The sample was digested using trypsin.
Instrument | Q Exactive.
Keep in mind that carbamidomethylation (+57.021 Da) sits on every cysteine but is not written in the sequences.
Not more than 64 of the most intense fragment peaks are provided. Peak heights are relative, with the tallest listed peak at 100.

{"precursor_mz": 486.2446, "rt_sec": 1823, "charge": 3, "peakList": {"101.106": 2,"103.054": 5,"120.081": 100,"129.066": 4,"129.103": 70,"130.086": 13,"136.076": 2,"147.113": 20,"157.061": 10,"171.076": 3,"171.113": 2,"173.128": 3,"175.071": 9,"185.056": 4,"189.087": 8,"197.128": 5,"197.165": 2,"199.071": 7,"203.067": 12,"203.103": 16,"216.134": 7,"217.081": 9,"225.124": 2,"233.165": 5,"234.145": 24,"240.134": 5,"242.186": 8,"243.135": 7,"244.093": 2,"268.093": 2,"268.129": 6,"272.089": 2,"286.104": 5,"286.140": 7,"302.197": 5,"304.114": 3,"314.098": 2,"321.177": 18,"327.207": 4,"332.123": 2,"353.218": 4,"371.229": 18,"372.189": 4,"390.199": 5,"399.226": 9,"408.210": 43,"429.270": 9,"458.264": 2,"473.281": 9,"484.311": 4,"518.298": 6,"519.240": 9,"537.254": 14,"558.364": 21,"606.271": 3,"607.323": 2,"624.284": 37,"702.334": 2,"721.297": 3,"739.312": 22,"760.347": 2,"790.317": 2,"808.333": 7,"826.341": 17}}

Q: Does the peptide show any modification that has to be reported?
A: Negative.

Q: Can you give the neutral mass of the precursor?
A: 1455.712 Da, found by subtracting 1.00728 from the m/z and multiplying the difference by 3.

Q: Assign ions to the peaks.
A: 147.11 is y1 +K, 234.15 is y2 +S, 321.18 is y3 +S, 408.21 is y4 +S, 537.25 is y5 +E, 624.28 is y6 +S, 739.31 is y7 +D, 826.34 is y8 +S, 242.19 is b2 +LK, 371.23 is b3 +E, 484.31 is b4 +L, 129.10 is y1-H2O, 130.09 is y1-NH3, 216.13 is y2-H2O, 390.20 is y4-H2O, 519.24 is y5-H2O, 606.27 is y6-H2O, 721.30 is y7-H2O, 808.33 is y8-H2O, 353.22 is b3-H2O, 157.06 is internal SS-H2O, 175.07 is internal SS, 185.06 is internal SD-H2O, 189.09 is internal SE-CO, 199.07 is internal SE-H2O, 203.07 is internal SD, 217.08 is internal SE, 225.12 is internal EL-H2O, 243.14 is internal EL, 286.10 is internal SES-H2O, 304.11 is internal SES, 518.30 is internal KELF, 101.11 is imm(K), 120.08 is imm(F)

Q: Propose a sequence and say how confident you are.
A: LKELFSDSESSSK
Posterior probability: 0.99